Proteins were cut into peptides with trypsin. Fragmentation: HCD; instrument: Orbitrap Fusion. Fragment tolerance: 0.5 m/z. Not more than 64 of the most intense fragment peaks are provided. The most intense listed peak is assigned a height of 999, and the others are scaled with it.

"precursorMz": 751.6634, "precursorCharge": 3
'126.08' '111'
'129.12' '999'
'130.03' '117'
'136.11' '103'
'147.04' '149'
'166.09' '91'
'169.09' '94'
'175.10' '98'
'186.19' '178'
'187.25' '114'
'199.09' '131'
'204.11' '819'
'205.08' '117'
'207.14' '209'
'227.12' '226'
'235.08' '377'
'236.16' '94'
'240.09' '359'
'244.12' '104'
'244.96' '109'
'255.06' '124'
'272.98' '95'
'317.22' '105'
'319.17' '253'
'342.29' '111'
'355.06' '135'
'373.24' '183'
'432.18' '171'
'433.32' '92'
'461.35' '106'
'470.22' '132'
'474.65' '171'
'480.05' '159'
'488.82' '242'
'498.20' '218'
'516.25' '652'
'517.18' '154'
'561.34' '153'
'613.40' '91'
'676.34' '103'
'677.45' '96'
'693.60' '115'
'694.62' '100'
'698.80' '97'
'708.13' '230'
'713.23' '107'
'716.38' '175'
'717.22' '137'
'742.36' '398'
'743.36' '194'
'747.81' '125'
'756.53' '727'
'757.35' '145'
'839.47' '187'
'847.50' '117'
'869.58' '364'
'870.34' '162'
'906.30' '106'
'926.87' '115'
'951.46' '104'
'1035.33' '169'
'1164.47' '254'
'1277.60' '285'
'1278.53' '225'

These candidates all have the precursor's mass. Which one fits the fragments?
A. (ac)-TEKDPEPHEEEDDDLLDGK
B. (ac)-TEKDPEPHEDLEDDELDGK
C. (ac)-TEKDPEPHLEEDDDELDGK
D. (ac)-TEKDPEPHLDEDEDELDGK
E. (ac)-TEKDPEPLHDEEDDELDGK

C, i.e. (ac)-TEKDPEPHLEEDDDELDGK. Matching the b and y ions to the spectrum gives 15 for A, 18 for B, 20 for C, 18 for D and 16 for E.

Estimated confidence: 0.99
Peak labels: 129.12 y1-18 | 204.11 y2 | 756.53 y13^2 | 516.25 b4 | 742.36 b6 | 869.58 y15^2 | 1277.60 y11 | 1164.47 y10 | 319.17 y3 | 488.82 b8^2 | 708.13 y12^2 | 1278.53 y11 13C | 498.20 b4-18 | 743.36 b6 13C | 839.47 b7 | 373.24 a3 | 432.18 y4 | 1035.33 y9 | 517.18 b4 13C | 561.34 y5 | 147.04 y1 | 255.06 b2-18 | 926.87 y16^2 | 906.30 y8 | 676.34 y6 | 272.98 b2 | 613.40 b5